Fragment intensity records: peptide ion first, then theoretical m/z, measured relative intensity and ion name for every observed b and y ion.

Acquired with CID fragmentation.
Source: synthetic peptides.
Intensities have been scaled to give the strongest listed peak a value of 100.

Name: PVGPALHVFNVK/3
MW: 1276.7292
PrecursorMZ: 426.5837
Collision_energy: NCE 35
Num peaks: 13
197.128 6 b2
336.695 12 b7++
372.214 8 y6++
386.229 3 b8++
507.293 8 y4
512.801 6 y9++
516.785 3 b10++
535.324 6 b6
541.311 100 y10++
566.319 1 b11++
590.846 28 y11++
606.361 11 y5
743.420 5 y6

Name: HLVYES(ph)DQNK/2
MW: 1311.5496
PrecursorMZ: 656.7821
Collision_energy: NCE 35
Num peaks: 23
251.150 88 b2
261.156 10 y2
321.666 2 b5++
336.123 2 y5++
350.219 33 b3
389.214 17 y3
400.645 7 y6++
462.679 9 b7++
482.176 12 y7++
504.241 14 y4
513.282 34 b4
583.729 14 b9++
588.253 100 y9++
642.325 16 b5
671.240 9 y5
800.282 7 y6
809.323 3 b6
924.350 27 b7
963.346 37 y7
1052.408 10 b8
1062.414 82 y8
1166.451 6 b9
1175.498 4 y9

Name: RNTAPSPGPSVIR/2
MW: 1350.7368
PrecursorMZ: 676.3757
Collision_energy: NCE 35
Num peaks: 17
271.151 19 b2
372.199 19 b3
443.236 38 b4
474.303 12 y4
540.289 6 b5
571.356 12 y5
627.321 88 b6
628.378 31 y6
725.430 44 y7
781.395 31 b8
909.515 100 y9
965.480 12 b10
980.552 44 y10
1064.548 38 b11
1081.600 38 y11
1177.632 75 b12
1195.643 69 y12

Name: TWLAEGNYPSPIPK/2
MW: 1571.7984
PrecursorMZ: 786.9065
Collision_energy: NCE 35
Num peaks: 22
244.166 28 y2
288.134 17 b2
401.218 12 b3
454.302 12 y4
472.255 9 b4
541.334 8 y5
601.298 11 b5
638.387 79 y6
643.343 11 y12++
658.320 5 b6
736.383 2 y13++
772.362 6 b7
801.451 22 y7
915.493 9 y8
935.426 37 b8
972.515 45 y9
1032.479 2 b9
1101.557 36 y10
1119.510 8 b10
1172.595 42 y11
1285.679 32 y12
1329.647 100 b12

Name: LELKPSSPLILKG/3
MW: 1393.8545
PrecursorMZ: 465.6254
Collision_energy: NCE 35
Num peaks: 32
204.134 4 y2
215.655 26 y4++
242.660 15 b4++
243.134 39 b2
272.197 1 y5++
317.218 11 y3
320.723 100 y6++
334.703 1 b6++
356.218 6 b3
364.239 6 y7++
378.219 6 b7++
407.755 3 y8++
426.745 35 b8++
430.302 41 y4
456.282 11 y9++
483.287 13 b9++
484.313 3 b4
520.329 14 y10++
539.829 8 b10++
543.386 18 y5
576.871 95 y11++
581.366 1 b5
596.371 6 b11++
640.439 19 y6
641.392 30 y12++
660.419 1 b12++
668.398 3 b6
727.471 2 y7
755.430 32 b7
911.556 27 y9
965.567 5 b9
1078.651 2 b10

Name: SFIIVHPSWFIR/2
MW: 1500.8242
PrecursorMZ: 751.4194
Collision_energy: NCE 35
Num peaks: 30
235.108 6 b2
288.203 3 y2
348.192 21 b3
349.205 3 b6++
397.732 1 b7++
403.221 2 y6++
435.271 3 y3
441.248 2 b8++
461.276 15 b4
471.751 9 y7++
521.285 7 y8++
534.287 2 b9++
560.344 15 b5
577.827 15 y9++
621.351 10 y4
634.369 19 y10++
664.364 4 b11++
697.403 42 b6
707.903 22 y11++
708.383 26 y5
794.456 2 b7
805.436 100 y6
881.488 3 b8
942.494 90 y7
1041.563 38 y8
1067.567 4 b9
1154.647 10 y9
1214.636 3 b10
1267.731 2 y10
1327.720 6 b11

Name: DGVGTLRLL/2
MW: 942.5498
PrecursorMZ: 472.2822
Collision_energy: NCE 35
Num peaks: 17
173.056 5 b2
245.186 12 y2
272.124 27 b3
329.146 6 b4
350.193 2 b7++
386.258 7 y7++
401.287 15 y3
406.735 20 b8++
414.769 5 y8++
430.193 10 b5
514.371 23 y4
543.277 6 b6
615.419 15 y5
672.440 100 y6
699.378 16 b7
771.509 2 y7
812.462 17 b8

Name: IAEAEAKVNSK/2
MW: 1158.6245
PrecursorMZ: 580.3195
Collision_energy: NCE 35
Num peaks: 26
185.128 14 b2
234.145 10 y2
314.171 15 b3
323.698 3 y6++
348.188 15 y3
357.195 4 b7++
385.208 10 b4
388.219 2 y7++
406.729 2 b8++
423.738 27 y8++
447.256 33 y4
488.259 89 y9++
507.267 4 b10++
514.251 12 b5
523.777 100 y10++
575.351 3 y5
585.288 2 b6
646.388 48 y6
713.383 4 b7
775.431 41 y7
812.451 14 b8
846.468 47 y8
926.494 10 b9
975.511 32 y9
1013.526 8 b10
1046.548 7 y10

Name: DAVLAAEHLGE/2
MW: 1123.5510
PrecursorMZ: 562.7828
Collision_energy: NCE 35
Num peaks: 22
187.071 14 b2
205.082 16 y2
286.140 54 b3
318.166 15 y3
399.224 38 b4
420.217 7 y8++
455.225 26 y4
460.745 5 b9++
469.751 22 y9++
470.261 67 b5
489.256 44 b10++
505.269 3 y10++
541.298 36 b6
584.267 35 y5
655.305 77 y6
670.341 24 b7
726.342 94 y7
807.400 30 b8
839.426 100 y8
920.484 58 b9
938.494 9 y9
977.505 49 b10

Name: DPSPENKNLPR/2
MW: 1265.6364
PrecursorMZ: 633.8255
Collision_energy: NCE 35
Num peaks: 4
484.270 13 y8++
527.786 7 y9++
576.312 100 y10++
967.532 2 y8

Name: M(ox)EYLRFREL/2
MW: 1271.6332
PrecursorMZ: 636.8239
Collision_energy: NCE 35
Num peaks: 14
277.085 4 b2
360.711 1 y5++
417.246 7 y3
440.149 11 b3
498.785 100 y7++
506.755 22 b7++
553.233 2 b4
563.306 10 y8++
564.314 18 y4
571.277 38 b8++
709.334 4 b5
720.415 1 y5
856.402 2 b6
996.562 1 y7

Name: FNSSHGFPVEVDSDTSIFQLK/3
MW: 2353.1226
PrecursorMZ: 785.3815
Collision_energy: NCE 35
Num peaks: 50
260.197 9 y2
324.708 2 y5++
349.151 2 b3
388.255 19 y3
389.169 4 b7++
418.747 1 y7++
436.183 2 b4
437.696 3 b8++
476.261 1 y8++
487.230 5 b9++
519.777 5 y9++
535.324 100 y4
551.751 47 b10++
573.242 4 b5
577.290 8 y10++
601.285 66 b11++
626.825 21 y11++
630.263 9 b6
648.408 35 y5
658.799 65 b12++
691.346 14 y12++
702.315 46 b13++
735.440 62 y6
740.880 8 y13++
759.828 47 b14++
777.331 82 b7
789.406 1 y14++
810.352 48 b15++
836.488 62 y7
853.868 36 b16++
862.941 5 y15++
874.384 4 b8
891.451 3 y16++
910.410 56 b17++
951.515 31 y8
959.981 5 y17++
973.453 36 b9
983.945 43 b18++
1003.497 4 y18++
1038.547 56 y9
1047.013 8 y19++
1047.974 64 b19++
1102.495 42 b10
1104.034 29 y20++
1104.516 68 b20++
1153.573 43 y10
1201.564 14 b11
1252.642 13 y11
1316.591 5 b12
1381.685 9 y12